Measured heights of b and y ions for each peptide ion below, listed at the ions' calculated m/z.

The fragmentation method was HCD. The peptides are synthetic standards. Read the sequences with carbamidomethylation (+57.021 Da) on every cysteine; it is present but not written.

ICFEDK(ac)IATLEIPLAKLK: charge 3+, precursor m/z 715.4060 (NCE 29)
```text
[147.11, 0.070] y1
[260.20, 0.090] y2
[274.12, 0.490] b2
[335.24, 0.150] y6(2+)
[388.29, 0.070] y3
[418.19, 0.130] b6(2+)
[421.19, 0.020] b3
[459.33, 0.070] y4
[474.73, 0.060] b7(2+)
[510.25, 0.070] b8(2+)
[512.84, 0.030] y9(2+)
[550.23, 0.030] b4
[560.77, 0.050] b9(2+)
[563.37, 0.030] y10(2+)
[572.41, 0.030] y5
[655.43, 0.020] y12(2+)
[665.26, 0.060] b5
[669.47, 1.000] y6
[740.48, 0.020] y13(2+)
[782.55, 0.240] y7
[797.99, 0.060] y14(2+)
[835.37, 0.290] b6
[862.51, 0.130] y15(2+)
[911.59, 0.430] y8
[936.05, 0.370] y16(2+)
[948.45, 0.130] b7
[1016.06, 0.180] y17(2+)
[1019.49, 0.050] b8
[1024.68, 0.210] y9
[1120.53, 0.020] b9
[1125.72, 0.300] y10
[1196.76, 0.400] y11
[1309.85, 0.080] y12
[1362.66, 0.020] b11
```

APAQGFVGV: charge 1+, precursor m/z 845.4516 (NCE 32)
```text
[169.10, 0.529] b2
[175.11, 0.071] y2
[240.13, 0.314] b3
[274.18, 0.114] y3
[368.19, 0.771] b4
[425.21, 0.443] b5
[572.28, 1.000] b6
[606.32, 0.114] y6
[671.35, 0.729] b7
[728.37, 0.157] b8
[774.41, 0.243] y8
```

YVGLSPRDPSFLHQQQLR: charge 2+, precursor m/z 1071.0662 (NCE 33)
```text
[175.12, 0.260] y1
[263.14, 0.040] b2
[320.16, 0.140] b3
[544.32, 0.030] y4
[672.38, 0.040] y5
[773.43, 0.030] b7
[799.41, 0.050] b14(2+)
[809.44, 0.120] y6
[811.43, 0.110] y13(2+)
[854.95, 0.050] y14(2+)
[863.44, 0.050] b15(2+)
[888.46, 1.000] b8
[984.01, 0.050] b17(2+)
[1072.54, 0.220] b10
[1253.67, 0.840] y10
[1332.69, 0.080] b12
[1368.70, 0.090] y11
```

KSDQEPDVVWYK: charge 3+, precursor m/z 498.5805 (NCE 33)
```text
[147.11, 0.450] y1
[216.13, 0.060] b2
[230.11, 0.070] b4(2+)
[294.63, 0.010] b5(2+)
[298.17, 0.060] y4(2+)
[310.18, 0.690] y2
[331.16, 0.180] b3
[453.74, 0.430] y7(2+)
[459.22, 0.310] b4
[496.26, 1.000] y3
[588.26, 0.590] b5
[595.32, 0.730] y4
[694.39, 0.370] y5
[800.34, 0.590] b7
[809.42, 0.380] y6
[899.41, 0.140] b8
[906.47, 0.350] y7
[998.48, 0.020] b9
```